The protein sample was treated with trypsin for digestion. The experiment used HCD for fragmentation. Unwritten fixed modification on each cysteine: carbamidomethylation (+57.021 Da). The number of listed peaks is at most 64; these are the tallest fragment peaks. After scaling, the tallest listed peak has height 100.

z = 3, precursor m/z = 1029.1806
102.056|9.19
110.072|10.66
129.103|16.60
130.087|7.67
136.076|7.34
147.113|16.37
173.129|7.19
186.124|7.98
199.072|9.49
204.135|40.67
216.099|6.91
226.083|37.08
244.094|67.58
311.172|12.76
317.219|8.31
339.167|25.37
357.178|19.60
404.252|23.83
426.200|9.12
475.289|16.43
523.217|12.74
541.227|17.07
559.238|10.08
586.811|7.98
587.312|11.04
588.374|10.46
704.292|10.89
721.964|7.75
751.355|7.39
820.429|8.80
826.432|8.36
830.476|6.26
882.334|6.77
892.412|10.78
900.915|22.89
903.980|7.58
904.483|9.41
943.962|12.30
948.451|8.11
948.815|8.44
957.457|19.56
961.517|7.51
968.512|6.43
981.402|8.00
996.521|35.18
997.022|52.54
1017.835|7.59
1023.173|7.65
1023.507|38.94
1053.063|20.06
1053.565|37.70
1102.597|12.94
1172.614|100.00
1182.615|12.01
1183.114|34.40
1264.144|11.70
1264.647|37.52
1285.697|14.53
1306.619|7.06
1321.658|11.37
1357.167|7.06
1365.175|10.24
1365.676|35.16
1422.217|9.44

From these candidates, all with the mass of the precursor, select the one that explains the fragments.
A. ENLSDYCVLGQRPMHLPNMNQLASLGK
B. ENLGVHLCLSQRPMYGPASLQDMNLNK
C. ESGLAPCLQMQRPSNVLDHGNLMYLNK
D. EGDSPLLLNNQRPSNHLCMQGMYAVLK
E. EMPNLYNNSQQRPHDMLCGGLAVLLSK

A fits best.

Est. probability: 99%
Interpreted peaks:
  102.056 a(1)
  110.072 imm. H
  129.103 y(1)-H2O
  130.087 y(1)-NH3
  136.076 imm. Y
  147.113 y(1)
  186.124 y(2)-H2O
  204.135 y(2)
  216.099 a(2)
  226.083 b(2)-H2O
  244.094 b(2)
  317.219 y(3)
  339.167 b(3)-H2O
  357.178 b(3)
  404.252 y(4)
  426.200 b(4)-H2O
  475.289 y(5)
  541.227 b(5)-H2O
  559.238 b(5)
  586.811 y(11)++
  587.312 y(11)++ isotope
  588.374 y(6)
  704.292 b(6)-H2O
  830.476 y(8)
  882.334 b(7)
  900.915 b(15)++
  903.980 y(16)++
  904.483 y(16)++ isotope
  948.451 b(16)-H2O++
  957.457 b(16)++
  961.517 y(9)
  981.402 b(8)
  996.521 y(18)++
  997.022 y(18)++ isotope
  1023.173 p-H2O+++
  1023.507 p-NH3+++
  1053.063 y(19)++
  1053.565 y(19)++ isotope
  1102.597 y(20)++
  1172.614 y(11)
  1182.615 y(21)++
  1264.144 y(22)++
  1285.697 y(12)
  1321.658 y(23)++
  1365.175 y(24)++